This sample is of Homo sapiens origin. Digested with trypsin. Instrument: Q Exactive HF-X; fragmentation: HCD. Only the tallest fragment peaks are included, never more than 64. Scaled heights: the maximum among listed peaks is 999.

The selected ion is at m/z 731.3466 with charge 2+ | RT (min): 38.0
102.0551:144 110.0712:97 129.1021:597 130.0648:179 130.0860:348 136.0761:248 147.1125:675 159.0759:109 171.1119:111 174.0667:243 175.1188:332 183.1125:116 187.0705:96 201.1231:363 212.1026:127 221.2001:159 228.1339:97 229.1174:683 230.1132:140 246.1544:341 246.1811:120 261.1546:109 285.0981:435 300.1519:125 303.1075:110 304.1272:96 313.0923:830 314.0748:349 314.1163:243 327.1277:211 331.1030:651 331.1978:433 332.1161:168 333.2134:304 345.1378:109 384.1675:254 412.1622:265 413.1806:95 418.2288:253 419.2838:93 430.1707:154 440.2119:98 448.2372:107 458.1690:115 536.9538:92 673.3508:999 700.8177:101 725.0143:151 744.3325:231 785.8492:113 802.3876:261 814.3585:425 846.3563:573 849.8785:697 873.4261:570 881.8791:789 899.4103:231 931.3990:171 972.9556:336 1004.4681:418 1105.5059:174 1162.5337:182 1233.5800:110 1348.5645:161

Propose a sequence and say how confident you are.
  IDAGTMAEPSASPSK (confident)

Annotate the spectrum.
673.3508,y(7)
229.1174,b(2)
147.1125,y(1)
129.1021,y(1)-H2O
873.4261,y(9)
331.1978,y(3)
1004.4681,y(10)
201.1231,a(2)
130.0860,y(1)-NH3
802.3876,y(8)
418.2288,y(4)
1162.5337,y(12)
1105.5059,y(11)
102.0551,imm E
230.1132,int. AGT
212.1026,int. AGT-H2O
300.1519,b(3)
1233.5800,y(13)
345.1378,int. DAGT
440.2119,b(5)-H2O